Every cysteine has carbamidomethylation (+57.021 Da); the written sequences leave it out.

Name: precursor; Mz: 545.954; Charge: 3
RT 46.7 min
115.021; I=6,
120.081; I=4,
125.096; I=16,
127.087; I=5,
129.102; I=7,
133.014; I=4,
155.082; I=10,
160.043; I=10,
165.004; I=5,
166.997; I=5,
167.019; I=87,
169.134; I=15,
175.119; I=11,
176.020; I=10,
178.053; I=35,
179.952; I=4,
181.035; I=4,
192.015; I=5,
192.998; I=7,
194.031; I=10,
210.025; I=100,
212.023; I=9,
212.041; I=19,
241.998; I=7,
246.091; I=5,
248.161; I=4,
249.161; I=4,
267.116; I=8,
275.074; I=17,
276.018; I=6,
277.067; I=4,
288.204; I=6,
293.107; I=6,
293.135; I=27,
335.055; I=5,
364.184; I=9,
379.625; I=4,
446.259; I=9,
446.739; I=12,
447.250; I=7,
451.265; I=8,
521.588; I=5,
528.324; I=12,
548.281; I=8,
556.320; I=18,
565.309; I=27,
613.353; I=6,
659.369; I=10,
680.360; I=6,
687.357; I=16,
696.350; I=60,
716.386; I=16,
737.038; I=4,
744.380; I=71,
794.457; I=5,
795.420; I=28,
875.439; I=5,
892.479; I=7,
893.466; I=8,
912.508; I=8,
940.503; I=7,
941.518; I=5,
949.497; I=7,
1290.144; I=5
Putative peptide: ALRGSAMGPVMNYLR (99%)
Modifications: none; Explained intensity: 39%; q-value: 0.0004; Protein: Coilin (COIL, Q8RWK8); Measured neutral mass: 1634.840 Da
Assignments: 175.119 is y1, 288.204 is y2, 451.265 is y3, 565.309 is y4, 696.350 is y5, 795.420 is y6, 892.479 is y7, 446.739 is y7++, 949.497 is y8, 556.320 is b6, 687.357 is b7, 744.380 is b8, 940.503 is b10, 548.281 is y4-NH3, 875.439 is y7-NH3, 364.184 is b8-NH3++, 528.324 is a6, 659.369 is a7, 716.386 is a8, 912.508 is a10

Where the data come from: The sample comes from Arabidopsis thaliana. Conditions of this sample: strain: Col-0; material: seedlings; time: 2 weeks old. Protein cleavage by trypsin. Acquisition details: instrument Q Exactive, fragmentation HCD.